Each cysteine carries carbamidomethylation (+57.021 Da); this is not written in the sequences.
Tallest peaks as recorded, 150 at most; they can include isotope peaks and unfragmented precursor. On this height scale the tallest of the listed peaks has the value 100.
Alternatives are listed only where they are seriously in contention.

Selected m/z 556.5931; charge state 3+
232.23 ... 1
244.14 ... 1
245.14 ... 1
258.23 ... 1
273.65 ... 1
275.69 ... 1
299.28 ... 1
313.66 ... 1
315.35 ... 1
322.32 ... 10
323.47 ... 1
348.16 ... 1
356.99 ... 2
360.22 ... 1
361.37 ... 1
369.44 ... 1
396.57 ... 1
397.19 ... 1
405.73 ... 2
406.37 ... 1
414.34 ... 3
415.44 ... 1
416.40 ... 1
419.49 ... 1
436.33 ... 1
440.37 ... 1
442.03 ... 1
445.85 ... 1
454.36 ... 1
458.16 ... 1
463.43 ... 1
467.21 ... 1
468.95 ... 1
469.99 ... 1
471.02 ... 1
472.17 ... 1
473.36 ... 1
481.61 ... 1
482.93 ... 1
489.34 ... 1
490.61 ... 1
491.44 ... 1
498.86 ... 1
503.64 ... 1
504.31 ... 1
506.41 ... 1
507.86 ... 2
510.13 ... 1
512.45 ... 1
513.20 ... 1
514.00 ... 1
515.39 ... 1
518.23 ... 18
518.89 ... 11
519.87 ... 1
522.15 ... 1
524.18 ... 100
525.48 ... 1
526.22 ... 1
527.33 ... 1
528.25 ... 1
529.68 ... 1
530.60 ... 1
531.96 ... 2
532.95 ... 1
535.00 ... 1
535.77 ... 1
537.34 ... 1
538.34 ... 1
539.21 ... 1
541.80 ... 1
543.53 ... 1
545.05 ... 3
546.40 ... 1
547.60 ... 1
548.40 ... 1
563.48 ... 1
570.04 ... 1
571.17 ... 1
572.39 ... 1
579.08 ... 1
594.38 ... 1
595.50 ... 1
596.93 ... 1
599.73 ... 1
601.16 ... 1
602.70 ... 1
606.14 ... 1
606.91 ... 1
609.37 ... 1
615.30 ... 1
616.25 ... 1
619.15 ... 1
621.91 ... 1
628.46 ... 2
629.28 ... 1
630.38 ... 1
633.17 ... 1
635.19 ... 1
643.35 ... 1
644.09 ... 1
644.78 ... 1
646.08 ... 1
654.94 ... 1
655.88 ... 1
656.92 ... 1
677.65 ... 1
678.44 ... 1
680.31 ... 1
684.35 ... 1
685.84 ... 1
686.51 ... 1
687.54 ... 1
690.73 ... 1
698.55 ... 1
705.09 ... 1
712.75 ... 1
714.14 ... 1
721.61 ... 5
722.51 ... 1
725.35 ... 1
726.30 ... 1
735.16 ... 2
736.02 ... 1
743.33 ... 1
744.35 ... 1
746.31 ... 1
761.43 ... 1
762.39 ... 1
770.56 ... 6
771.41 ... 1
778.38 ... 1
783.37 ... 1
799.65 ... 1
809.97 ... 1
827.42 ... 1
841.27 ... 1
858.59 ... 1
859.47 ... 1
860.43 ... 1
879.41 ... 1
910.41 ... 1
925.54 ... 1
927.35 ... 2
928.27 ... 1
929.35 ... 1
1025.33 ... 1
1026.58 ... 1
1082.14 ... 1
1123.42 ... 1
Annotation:
  322.32 y6++
  405.73 y7++
  770.56 y14++
  518.89 y9-H2O++
  721.61 y14-H3PO4++
  927.35 b9-H3PO4
  524.18 parent-H3PO4+++
  928.27 b9-H3PO4 isotope
Top candidate: KADVLSEDS[Phospho]PGEGRK
Est. probability: 0.98
Mods: phosphorylation on S9 | Calculated monoisotopic mass: 1666.7563 Da | Error: +0.7 ppm | Intensity explained: 63% | Bond coverage: 3 of 14 | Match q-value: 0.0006 | Residues whose order the peaks leave open: A2-D8, P10-K15

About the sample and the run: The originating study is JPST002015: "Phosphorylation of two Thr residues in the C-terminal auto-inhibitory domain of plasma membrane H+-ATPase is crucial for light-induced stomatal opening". Species: Arabidopsis thaliana. The study asks how blue light activates the plasma membrane H+-ATPase in Arabidopsis guard cells. Guard cell protoplasts pre-illuminated with red light were given a blue light pulse and sampled before and at timepoints after the pulse for phosphoproteome analysis. Site-directed mutants of AHA1 phosphosites were used to test function. Experimental condition: material: guard cell protoplasts; extract: phosphopeptides (HAMMOC enrichment). The protease here was trypsin. Spectrometer: LTQ Orbitrap. MS2 resolution: low (0.5 m/z tolerance).